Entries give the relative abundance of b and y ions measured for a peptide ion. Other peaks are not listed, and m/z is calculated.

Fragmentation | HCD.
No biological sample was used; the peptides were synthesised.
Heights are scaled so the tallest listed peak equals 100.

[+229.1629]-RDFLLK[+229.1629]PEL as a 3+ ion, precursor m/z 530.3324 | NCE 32
132.102=4 "y1"
251.153=29 "b2^2"
261.145=3 "y2"
324.687=4 "b3^2"
358.197=49 "y3"
381.229=11 "b4^2"
437.771=12 "b5^2"
616.400=100 "b6^2"
715.455=19 "y4"
761.451=4 "b4"
828.539=7 "y5"
874.535=5 "b5"
1088.692=7 "y7"

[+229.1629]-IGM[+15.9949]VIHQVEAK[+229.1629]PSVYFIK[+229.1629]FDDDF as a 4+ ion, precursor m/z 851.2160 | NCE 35
166.086=8 "y1"
281.113=5 "y2"
343.254=14 "b1"
396.140=3 "y3"
400.276=12 "b2"
448.765=58 "b6^2"
512.794=81 "b7^2"
547.311=49 "b3"
561.001=39 "b11^3"
562.328=19 "b8^2"
622.362=8 "b13^3"
626.850=16 "b9^2"
646.380=96 "b4"
655.385=13 "b14^3"
658.235=6 "y5"
662.368=9 "b10^2"
709.739=19 "b15^3"
758.762=8 "b16^3"
759.464=97 "b5"
796.457=4 "b17^3"
840.997=16 "b11^2"
881.800=18 "y18^3"
896.523=21 "b6"
915.543=9 "b18^3"
982.574=6 "b14^2"
1015.493=54 "y6"
1040.064=17 "y13^2"
1075.582=42 "y14^2"
1079.593=4 "b22^3"
1128.578=36 "y7"
1137.640=8 "b16^2"
1140.104=73 "y15^2"
1189.638=100 "y16^2"
1253.667=59 "y17^2"
1275.646=35 "y8"
1322.197=25 "y18^2"
1438.709=25 "y9"
1537.778=4 "y10"
1721.862=34 "y12"

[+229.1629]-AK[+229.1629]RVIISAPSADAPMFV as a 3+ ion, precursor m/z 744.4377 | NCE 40
118.086=1 "y1"
265.155=14 "y2"
407.787=1 "b3^2"
457.321=1 "b4^2"
493.248=2 "y4"
513.863=4 "b5^2"
570.405=4 "b6^2"
613.921=9 "b7^2"
649.440=18 "b8^2"
697.966=2 "b9^2"
741.482=11 "b10^2"
777.001=6 "b11^2"
834.514=100 "b12^2"
870.033=16 "b13^2"
918.559=3 "b14^2"
984.079=1 "b15^2"
1297.872=2 "b8"

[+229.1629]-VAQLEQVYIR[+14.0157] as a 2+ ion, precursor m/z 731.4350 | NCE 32
189.135=100 "y1"
302.219=5 "y2"
329.239=97 "b1"
400.276=46 "b2"
465.282=10 "y3"
528.334=43 "b3"
564.350=6 "y4"
641.418=27 "b4"
692.409=24 "y5"
770.461=30 "b5"
821.452=18 "y6"
898.520=36 "b6"
934.536=19 "y7"
997.588=36 "b7"
1062.594=19 "y8"
1133.631=72 "y9"
1160.651=29 "b8"
1273.735=15 "b9"

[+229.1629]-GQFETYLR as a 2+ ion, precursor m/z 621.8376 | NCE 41
175.119=100 "y1"
287.192=20 "b1"
288.203=12 "y2"
415.250=45 "b2"
451.266=9 "y3"
552.314=36 "y4"
562.319=38 "b3"
681.357=7 "y5"
691.361=74 "b4"
792.409=66 "b5"
828.425=11 "y6"
955.472=24 "b6"
956.484=10 "y7"